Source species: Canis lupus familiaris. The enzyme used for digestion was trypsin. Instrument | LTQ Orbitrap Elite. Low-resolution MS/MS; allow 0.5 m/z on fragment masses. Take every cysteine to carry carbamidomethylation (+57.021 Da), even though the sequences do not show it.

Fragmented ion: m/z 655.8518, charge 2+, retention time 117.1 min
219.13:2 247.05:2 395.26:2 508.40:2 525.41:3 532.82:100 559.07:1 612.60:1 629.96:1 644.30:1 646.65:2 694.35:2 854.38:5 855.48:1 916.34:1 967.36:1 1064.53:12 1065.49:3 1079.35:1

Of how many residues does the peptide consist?
Length: 11 residues.

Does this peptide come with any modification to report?
No, nothing to report.

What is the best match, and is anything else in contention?
1) FVPLCSVLYGR	secure

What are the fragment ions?
  219.13 a2
  395.26 y3
  532.82 y9²⁺
  694.35 y6
  854.38 y7
  855.48 y7+i
  1064.53 y9
  1065.49 y9+i

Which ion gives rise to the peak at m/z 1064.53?
Identity of m/z 1064.53: y9 - the last 9 residues (PLCSVLYGR), charge 1+.

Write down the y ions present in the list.
y3, y6, y7 and y9.

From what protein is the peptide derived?
ADP-ribosyl cyclase/cyclic ADP-ribose hydrolase (BST1, A0A8C0SEW5), residues 120 to 130.